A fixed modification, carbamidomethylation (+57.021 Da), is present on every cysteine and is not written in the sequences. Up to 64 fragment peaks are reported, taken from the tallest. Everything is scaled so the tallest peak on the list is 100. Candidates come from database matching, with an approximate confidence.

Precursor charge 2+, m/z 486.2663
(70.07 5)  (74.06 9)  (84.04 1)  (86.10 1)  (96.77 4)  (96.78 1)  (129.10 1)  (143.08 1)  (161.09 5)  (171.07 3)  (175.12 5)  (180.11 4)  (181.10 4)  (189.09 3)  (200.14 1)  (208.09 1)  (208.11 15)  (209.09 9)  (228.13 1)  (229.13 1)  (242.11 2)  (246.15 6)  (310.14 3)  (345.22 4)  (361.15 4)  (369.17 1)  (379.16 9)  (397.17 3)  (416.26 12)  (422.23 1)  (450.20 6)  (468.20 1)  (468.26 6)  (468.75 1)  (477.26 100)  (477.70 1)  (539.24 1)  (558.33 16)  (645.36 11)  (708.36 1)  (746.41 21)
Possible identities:
#1 QPTSAAAVAR (99%)
Modifications: none
Calculated mass: 970.5196 Da
Precursor mass error: -1.6 ppm
Explained intensity: 82%
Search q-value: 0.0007
Stretches of unproven order: none
What each peak is:
70.07	immonium P
74.06	immonium T
84.04	immonium Q-17
143.08	internal-AA
161.09	internal-TS-28
171.07	internal-TS-18
175.12	y1
189.09	internal-TS
208.11	b2-18
209.09	b2-17
229.13	y2-17
246.15	y2
310.14	b3-17
345.22	y3
397.17	b4-17
416.26	y4
422.23	y9^2+
477.26	p-18^2+
539.24	b6-17
558.33	y6
645.36	y7
746.41	y8

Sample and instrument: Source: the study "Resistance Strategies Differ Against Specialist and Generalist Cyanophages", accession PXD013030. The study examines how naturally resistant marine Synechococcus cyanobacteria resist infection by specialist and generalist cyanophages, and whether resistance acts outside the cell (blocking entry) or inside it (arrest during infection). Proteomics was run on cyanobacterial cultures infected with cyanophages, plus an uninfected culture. Sample details: organism: Synechococcus; treatment: cyanophage infection. The proteins were cleaved with trypsin. MS2 spectra: HCD, acquired on Q Exactive.